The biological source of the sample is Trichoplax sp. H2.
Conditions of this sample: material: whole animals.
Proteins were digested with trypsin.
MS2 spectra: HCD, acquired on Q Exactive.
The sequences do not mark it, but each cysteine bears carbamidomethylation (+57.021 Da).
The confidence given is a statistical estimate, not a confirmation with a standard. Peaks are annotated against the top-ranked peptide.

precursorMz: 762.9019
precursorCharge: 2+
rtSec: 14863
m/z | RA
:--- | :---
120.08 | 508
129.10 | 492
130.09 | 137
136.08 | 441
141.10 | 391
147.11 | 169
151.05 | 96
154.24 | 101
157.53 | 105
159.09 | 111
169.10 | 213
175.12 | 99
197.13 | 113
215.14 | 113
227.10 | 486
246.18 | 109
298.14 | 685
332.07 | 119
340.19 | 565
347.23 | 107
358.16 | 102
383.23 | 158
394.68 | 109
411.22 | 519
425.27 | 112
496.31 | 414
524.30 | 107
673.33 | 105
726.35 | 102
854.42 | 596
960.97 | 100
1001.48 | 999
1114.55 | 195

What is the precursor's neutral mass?
That works out to 1523.789 Da: (m/z − 1.00728) × 2.

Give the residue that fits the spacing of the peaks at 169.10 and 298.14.
The step is 129.04; glutamate (E) has residue mass 129.04 and matches it.

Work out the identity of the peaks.
  147.11 y1 +K
  246.18 y2 +V
  347.23 y3 +T
  726.35 y6 +TDY
  854.42 y8 +GA
  1001.48 y9 +F
  169.10 b2 +AP
  298.14 b3 +E
  411.22 b4 +L
  524.30 b5 +I
  129.10 y1-H2O
  130.09 y1-NH3
  141.10 a2
  383.23 a4
  496.31 a5
  227.10 int. PE
  340.19 int. PEL
  120.08 F immonium
  136.08 Y immonium

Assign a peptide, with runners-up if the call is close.
APELIFGATDYTVK - very strong, 99%

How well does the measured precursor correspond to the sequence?
Calculation gives m/z 762.9009, hence an error of +1.4 ppm.

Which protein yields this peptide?
Protein kinase domain-containing protein (TRIADDRAFT_56049, B3RTU3, Trichoplax adhaerens), residues 225 to 238.

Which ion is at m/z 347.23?
Ion y3 is the peak at m/z 347.23: the last 3 residues (TVK), charge 1+.

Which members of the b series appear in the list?
b2, b3, b4 and b5.